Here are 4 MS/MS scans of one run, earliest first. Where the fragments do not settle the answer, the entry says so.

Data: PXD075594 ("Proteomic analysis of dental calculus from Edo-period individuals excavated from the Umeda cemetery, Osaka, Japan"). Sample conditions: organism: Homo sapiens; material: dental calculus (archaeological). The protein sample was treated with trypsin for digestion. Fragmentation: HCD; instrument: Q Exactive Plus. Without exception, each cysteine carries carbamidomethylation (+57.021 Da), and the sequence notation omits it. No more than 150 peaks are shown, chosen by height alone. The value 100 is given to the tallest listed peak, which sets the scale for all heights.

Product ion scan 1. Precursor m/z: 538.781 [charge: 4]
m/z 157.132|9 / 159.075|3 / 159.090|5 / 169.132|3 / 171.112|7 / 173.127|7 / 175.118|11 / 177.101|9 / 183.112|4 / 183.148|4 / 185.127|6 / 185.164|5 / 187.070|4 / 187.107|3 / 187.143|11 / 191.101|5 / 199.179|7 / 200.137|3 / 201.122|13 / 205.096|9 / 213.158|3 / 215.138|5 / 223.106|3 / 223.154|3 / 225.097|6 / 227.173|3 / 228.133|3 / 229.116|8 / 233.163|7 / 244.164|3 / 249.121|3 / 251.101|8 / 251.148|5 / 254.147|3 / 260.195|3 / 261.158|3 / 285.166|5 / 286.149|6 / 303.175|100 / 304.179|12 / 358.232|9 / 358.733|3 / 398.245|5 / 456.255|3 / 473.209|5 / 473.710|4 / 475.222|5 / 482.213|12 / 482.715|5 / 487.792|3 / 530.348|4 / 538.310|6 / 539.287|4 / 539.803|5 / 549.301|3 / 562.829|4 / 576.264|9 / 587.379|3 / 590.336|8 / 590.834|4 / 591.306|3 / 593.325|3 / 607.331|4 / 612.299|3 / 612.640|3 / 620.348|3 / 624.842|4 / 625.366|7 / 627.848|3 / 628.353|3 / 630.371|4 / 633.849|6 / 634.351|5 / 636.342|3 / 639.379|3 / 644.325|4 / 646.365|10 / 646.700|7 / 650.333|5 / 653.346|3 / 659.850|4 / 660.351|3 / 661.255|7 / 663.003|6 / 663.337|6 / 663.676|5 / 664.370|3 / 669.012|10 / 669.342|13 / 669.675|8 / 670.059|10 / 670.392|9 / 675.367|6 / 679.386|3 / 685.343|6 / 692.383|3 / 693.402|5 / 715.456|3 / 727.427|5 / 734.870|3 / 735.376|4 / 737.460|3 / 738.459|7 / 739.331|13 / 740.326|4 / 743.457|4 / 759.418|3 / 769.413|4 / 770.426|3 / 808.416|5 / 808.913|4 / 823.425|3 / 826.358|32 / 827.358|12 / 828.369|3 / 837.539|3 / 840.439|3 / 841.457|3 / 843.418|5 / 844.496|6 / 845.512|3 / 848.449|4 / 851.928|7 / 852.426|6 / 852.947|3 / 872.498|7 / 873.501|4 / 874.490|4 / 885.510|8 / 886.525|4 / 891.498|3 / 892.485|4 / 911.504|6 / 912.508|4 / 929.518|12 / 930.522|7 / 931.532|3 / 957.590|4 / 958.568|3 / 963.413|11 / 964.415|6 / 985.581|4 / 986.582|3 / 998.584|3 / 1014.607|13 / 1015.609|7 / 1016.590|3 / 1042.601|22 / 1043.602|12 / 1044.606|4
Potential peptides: not identified

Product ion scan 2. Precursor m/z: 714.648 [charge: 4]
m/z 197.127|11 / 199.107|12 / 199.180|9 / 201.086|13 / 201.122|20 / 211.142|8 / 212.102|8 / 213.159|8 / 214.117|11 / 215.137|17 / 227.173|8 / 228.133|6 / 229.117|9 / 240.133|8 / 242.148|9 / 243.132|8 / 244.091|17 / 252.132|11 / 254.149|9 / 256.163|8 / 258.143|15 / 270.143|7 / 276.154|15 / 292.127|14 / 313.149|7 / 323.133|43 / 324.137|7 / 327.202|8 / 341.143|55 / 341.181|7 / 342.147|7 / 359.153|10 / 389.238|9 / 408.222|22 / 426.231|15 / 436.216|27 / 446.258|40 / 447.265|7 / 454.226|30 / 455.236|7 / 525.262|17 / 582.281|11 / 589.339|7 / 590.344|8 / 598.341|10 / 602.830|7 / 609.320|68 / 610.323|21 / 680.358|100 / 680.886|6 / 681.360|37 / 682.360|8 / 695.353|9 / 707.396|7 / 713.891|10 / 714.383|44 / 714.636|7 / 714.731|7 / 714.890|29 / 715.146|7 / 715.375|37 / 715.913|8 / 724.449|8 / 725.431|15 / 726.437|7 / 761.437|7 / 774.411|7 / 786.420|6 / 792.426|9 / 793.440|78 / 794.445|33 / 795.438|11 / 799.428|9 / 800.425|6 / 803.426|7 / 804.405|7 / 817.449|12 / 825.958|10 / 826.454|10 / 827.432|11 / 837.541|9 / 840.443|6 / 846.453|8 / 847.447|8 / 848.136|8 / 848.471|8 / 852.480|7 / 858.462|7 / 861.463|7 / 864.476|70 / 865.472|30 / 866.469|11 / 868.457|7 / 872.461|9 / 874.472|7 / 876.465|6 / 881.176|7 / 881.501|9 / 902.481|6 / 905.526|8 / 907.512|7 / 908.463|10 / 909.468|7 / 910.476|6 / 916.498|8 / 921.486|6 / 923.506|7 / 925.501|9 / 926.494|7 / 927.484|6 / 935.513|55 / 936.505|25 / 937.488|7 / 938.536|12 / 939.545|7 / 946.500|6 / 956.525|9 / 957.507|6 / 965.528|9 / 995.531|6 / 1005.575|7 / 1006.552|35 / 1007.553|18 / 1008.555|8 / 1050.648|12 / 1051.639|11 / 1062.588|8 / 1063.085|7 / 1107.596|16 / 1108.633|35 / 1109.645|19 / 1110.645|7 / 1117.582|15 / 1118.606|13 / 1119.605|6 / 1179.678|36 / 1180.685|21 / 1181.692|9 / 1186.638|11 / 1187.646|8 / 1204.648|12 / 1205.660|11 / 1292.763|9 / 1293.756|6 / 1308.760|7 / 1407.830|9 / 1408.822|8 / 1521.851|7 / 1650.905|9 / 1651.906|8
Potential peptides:
1. EAGTIAGLNVLRIVNEPTAAALAYGLEK isolated at M+1	confident, 99%
Formula: C127H212N34O40
Matched intensity: 55%
Interpreted peaks: [(276.15, "y(2)+"), (389.24, "y(3)+"), (446.26, "y(4)+"), (609.32, "y(5)+"), (680.36, "y(6)+"), (793.44, "y(7)+"), (864.48, "y(8)+"), (935.51, "y(9)+"), (1006.55, "y(10)+"), (1107.60, "y(11)+"), (1204.65, "y(12)+"), (602.83, "y(12)++"), (201.09, "b(2)+"), (359.15, "b(4)+"), (598.34, "b(12)++"), (1308.76, "b(13)+"), (1407.83, "b(14)+"), (1521.85, "b(15)+"), (761.44, "b(15)++"), (1650.91, "b(16)+"), (825.96, "b(16)++"), (258.14, "y(2)-H2O+"), (1186.64, "y(12)-H2O+"), (956.53, "y(18)-NH3++"), (1005.58, "y(19)-H2O++"), (1062.59, "y(20)-H2O++"), (341.14, "b(4)-H2O+"), (454.23, "b(5)-H2O+"), (525.26, "b(6)-H2O+"), (582.28, "b(7)-H2O+"), (589.34, "b(12)-H2O++"), (817.45, "b(16)-NH3++"), (916.50, "b(18)-NH3++"), (197.13, "int TI-H2O"), (199.11, "int PT"), (213.16, "int VL"), (214.12, "int NV"), (215.14, "int TI"), (228.13, "int LN"), (242.15, "int IAG"), (243.13, "int LE"), (244.09, "int NE"), (252.13, "int PTA-H2O"), (256.16, "int AAL"), (270.14, "int PTA"), (292.13, "int AYG"), (327.20, "int LNV"), (341.18, "int PTAA"), (342.15, "b(4)-H2O+ iso1"), (447.27, "y(4)+ iso1"), (610.32, "y(5)+ iso1"), (681.36, "y(6)+ iso1"), (682.36, "y(6)+ iso2"), (794.45, "y(7)+ iso1"), (826.45, "b(16)++ iso1"), (865.47, "y(8)+ iso1"), (866.47, "y(8)+ iso2"), (1007.55, "y(10)+ iso1"), (1008.56, "y(10)+ iso2"), (1063.09, "y(20)-H2O++ iso1"), (1187.65, "y(12)-H2O+ iso1"), (1205.66, "y(12)+ iso1"), (1408.82, "b(14)+ iso1"), (1651.91, "b(16)+ iso1")]

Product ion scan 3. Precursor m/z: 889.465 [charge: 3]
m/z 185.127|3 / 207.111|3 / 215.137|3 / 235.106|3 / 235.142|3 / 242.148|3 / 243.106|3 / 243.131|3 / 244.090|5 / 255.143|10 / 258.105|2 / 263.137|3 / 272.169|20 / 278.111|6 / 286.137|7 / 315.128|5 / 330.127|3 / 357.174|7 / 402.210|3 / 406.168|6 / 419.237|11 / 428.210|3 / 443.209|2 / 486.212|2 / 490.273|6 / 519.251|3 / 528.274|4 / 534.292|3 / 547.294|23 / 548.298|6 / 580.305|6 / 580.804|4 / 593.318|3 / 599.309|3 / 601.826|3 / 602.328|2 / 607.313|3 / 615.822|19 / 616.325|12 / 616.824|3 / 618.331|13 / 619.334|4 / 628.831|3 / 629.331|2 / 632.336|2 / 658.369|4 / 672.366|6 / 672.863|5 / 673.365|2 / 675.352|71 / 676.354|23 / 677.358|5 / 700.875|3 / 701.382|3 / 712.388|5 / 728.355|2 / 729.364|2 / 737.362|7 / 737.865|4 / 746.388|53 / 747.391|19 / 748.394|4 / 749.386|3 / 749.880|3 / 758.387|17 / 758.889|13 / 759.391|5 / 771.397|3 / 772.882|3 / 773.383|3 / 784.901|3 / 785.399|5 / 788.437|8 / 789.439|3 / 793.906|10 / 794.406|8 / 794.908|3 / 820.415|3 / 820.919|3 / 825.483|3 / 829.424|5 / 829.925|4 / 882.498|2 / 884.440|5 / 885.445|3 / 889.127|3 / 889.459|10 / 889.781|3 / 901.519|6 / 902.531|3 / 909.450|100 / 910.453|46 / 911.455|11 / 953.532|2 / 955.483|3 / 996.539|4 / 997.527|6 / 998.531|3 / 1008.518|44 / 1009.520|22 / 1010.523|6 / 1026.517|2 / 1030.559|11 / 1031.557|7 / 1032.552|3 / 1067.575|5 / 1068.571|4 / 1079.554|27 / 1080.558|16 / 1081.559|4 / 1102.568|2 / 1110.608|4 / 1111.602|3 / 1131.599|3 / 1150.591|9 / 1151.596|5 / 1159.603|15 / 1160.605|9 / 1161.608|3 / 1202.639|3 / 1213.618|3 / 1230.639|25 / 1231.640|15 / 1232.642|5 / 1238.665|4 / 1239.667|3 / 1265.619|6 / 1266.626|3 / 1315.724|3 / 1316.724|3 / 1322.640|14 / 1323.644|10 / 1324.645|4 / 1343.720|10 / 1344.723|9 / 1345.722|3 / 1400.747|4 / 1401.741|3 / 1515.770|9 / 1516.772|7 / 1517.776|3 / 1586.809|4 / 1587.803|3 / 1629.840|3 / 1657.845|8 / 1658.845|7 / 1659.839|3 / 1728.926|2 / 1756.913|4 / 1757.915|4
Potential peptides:
1. YNQLLRIEEALGDAAVYAGAGAFPR isolated at M+1	confident, 99%
Formula: C120H185N33O36
Matched intensity: 89%
Interpreted peaks: [(272.17, "y(2)+"), (419.24, "y(3)+"), (490.27, "y(4)+"), (547.29, "y(5)+"), (618.33, "y(6)+"), (675.35, "y(7)+"), (746.39, "y(8)+"), (909.45, "y(9)+"), (1008.52, "y(10)+"), (1079.55, "y(11)+"), (1150.59, "y(12)+"), (1265.62, "y(13)+"), (1322.64, "y(14)+"), (278.11, "b(2)+"), (406.17, "b(3)+"), (519.25, "b(4)+"), (632.34, "b(5)+"), (788.44, "b(6)+"), (901.52, "b(7)+"), (1030.56, "b(8)+"), (1159.60, "b(9)+"), (580.31, "b(9)++"), (1230.64, "b(10)+"), (615.82, "b(10)++"), (1343.72, "b(11)+"), (672.37, "b(11)++"), (1400.75, "b(12)+"), (700.88, "b(12)++"), (1515.77, "b(13)+"), (758.39, "b(13)++"), (1586.81, "b(14)+"), (793.91, "b(14)++"), (1657.85, "b(15)+"), (829.42, "b(15)++"), (1756.91, "b(16)+"), (255.14, "y(2)-NH3+"), (402.21, "y(3)-NH3+"), (1213.62, "b(10)-NH3+"), (607.31, "b(10)-NH3++"), (749.39, "b(13)-H2O++"), (784.90, "b(14)-H2O++"), (785.40, "b(14)-NH3++"), (820.42, "b(15)-H2O++"), (1202.64, "a(10)+"), (1315.72, "a(11)+"), (1629.84, "a(15)+"), (889.13, "precursor+++"), (185.13, "int AL"), (207.11, "int YA-CO"), (215.14, "int IE-CO"), (235.11, "int YA"), (235.14, "int VY-CO"), (242.15, "int QL"), (243.11, "int NQ"), (243.13, "int IE"), (244.09, "int GDA"), (258.11, "int DAA"), (263.14, "int VY"), (286.14, "int LGD"), (315.13, "int GDAA"), (330.13, "int EEA"), (357.17, "int ALGD"), (443.21, "int IEEA"), (528.27, "int RIEE"), (548.30, "y(5)+ iso1"), (580.80, "b(9)++ iso1"), (616.33, "b(10)++ iso1"), (616.82, "b(10)++ iso2"), (619.33, "y(6)+ iso1"), (672.86, "b(11)++ iso1"), (673.37, "b(11)++ iso2"), (676.35, "y(7)+ iso1"), (677.36, "y(7)+ iso2"), (701.38, "b(12)++ iso1"), (747.39, "y(8)+ iso1"), (748.39, "y(8)+ iso2"), (758.89, "b(13)++ iso1"), (759.39, "b(13)++ iso2"), (789.44, "b(6)+ iso1"), (794.41, "b(14)++ iso1"), (794.91, "b(14)++ iso2"), (820.92, "b(15)-H2O++ iso1"), (829.93, "b(15)++ iso1"), (889.46, "precursor+++ iso1"), (910.45, "y(9)+ iso1"), (911.46, "y(9)+ iso2"), (1009.52, "y(10)+ iso1"), (1010.52, "y(10)+ iso2"), (1031.56, "b(8)+ iso1"), (1032.55, "b(8)+ iso2"), (1080.56, "y(11)+ iso1"), (1081.56, "y(11)+ iso2"), (1151.60, "y(12)+ iso1"), (1160.61, "b(9)+ iso1"), (1161.61, "b(9)+ iso2"), (1231.64, "b(10)+ iso1"), (1232.64, "b(10)+ iso2"), (1266.63, "y(13)+ iso1"), (1316.72, "a(11)+ iso1"), (1323.64, "y(14)+ iso1"), (1324.65, "y(14)+ iso2"), (1344.72, "b(11)+ iso1"), (1345.72, "b(11)+ iso2"), (1401.74, "b(12)+ iso1"), (1516.77, "b(13)+ iso1"), (1517.78, "b(13)+ iso2"), (1587.80, "b(14)+ iso1"), (1658.85, "b(15)+ iso1"), (1659.84, "b(15)+ iso2"), (1757.92, "b(16)+ iso1")]

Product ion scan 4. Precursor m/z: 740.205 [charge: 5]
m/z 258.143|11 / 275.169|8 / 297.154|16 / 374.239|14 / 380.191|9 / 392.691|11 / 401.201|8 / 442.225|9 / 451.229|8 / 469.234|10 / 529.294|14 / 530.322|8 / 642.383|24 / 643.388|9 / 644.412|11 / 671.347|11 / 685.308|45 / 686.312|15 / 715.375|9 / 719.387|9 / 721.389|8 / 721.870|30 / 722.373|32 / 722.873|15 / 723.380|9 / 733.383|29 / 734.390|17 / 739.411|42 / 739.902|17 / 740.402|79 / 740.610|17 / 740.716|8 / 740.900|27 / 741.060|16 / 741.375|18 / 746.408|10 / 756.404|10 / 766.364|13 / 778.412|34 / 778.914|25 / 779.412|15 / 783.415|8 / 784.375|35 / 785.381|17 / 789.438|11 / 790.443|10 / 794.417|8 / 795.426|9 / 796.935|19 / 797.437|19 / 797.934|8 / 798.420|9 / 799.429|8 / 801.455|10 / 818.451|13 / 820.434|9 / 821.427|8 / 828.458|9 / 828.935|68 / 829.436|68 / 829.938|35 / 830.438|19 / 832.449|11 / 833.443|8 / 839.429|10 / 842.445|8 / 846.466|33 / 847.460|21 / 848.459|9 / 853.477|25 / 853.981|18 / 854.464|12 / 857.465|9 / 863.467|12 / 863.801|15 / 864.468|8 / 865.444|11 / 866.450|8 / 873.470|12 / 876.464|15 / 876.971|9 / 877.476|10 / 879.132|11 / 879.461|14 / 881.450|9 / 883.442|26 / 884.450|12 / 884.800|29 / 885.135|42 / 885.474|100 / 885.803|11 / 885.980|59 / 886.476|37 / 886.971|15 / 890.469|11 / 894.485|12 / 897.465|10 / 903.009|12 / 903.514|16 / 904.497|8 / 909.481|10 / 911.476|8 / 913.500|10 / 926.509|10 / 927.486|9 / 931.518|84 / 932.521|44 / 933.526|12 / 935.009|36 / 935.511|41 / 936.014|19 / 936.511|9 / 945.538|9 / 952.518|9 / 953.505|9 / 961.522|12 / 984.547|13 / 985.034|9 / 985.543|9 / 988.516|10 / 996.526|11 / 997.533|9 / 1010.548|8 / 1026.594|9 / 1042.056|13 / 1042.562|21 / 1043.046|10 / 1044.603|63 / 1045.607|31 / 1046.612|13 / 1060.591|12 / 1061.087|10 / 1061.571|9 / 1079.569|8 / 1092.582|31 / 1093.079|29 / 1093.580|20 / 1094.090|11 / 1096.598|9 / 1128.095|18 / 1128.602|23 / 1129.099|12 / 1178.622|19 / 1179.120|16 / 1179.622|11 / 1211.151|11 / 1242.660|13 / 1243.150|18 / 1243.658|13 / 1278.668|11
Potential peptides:
1. VVGFKLTGEIPAGATATDVVLTITEM[+15.9949]LREHGVVQK isolated at M+1	confident, 99%
Formula: C164H275N43O51S
Matched intensity: 56%
Interpreted peaks: [(275.17, "y(2)+"), (374.24, "y(3)+"), (530.32, "y(5)+"), (952.52, "y(8)+"), (671.35, "y(11)++"), (721.87, "y(12)++"), (778.41, "y(13)++"), (828.94, "y(14)++"), (885.47, "y(15)++"), (935.01, "y(16)++"), (984.55, "y(17)++"), (1042.06, "y(18)++"), (1092.58, "y(19)++"), (1128.10, "y(20)++"), (1178.62, "y(21)++"), (884.80, "y(25)+++"), (644.41, "b(6)+"), (931.52, "b(9)+"), (1044.60, "b(10)+"), (1010.55, "b(29)+++"), (258.14, "y(2)-NH3+"), (746.41, "y(13)-CH4SO++"), (796.94, "y(14)-CH4SO++"), (853.48, "y(15)-CH4SO++"), (876.46, "y(15)-H2O++"), (903.01, "y(16)-CH4SO++"), (913.50, "b(9)-H2O+"), (1026.59, "b(10)-H2O+"), (297.15, "int PAGA"), (401.20, "int LTGE"), (469.23, "int PAGATA"), (722.37, "y(12)++ iso1"), (722.87, "y(12)++ iso2"), (723.38, "y(12)++ iso3"), (778.91, "y(13)++ iso1"), (779.41, "y(13)++ iso2"), (797.44, "y(14)-CH4SO++ iso1"), (797.93, "y(14)-CH4SO++ iso2"), (829.44, "y(14)++ iso1"), (829.94, "y(14)++ iso2"), (830.44, "y(14)++ iso3"), (853.98, "y(15)-CH4SO++ iso1"), (876.97, "y(15)-H2O++ iso1"), (877.48, "y(15)-H2O++ iso2"), (885.14, "y(25)+++ iso1"), (885.98, "y(15)++ iso1"), (886.48, "y(15)++ iso2"), (886.97, "y(15)++ iso3"), (903.51, "y(16)-CH4SO++ iso1"), (932.52, "b(9)+ iso1"), (933.53, "b(9)+ iso2"), (935.51, "y(16)++ iso1"), (936.01, "y(16)++ iso2"), (936.51, "y(16)++ iso3"), (1042.56, "y(18)++ iso1"), (1045.61, "b(10)+ iso1"), (1046.61, "b(10)+ iso2"), (1093.08, "y(19)++ iso1"), (1093.58, "y(19)++ iso2"), (1094.09, "y(19)++ iso3"), (1128.60, "y(20)++ iso1"), (1129.10, "y(20)++ iso2"), (1179.12, "y(21)++ iso1"), (1179.62, "y(21)++ iso2")]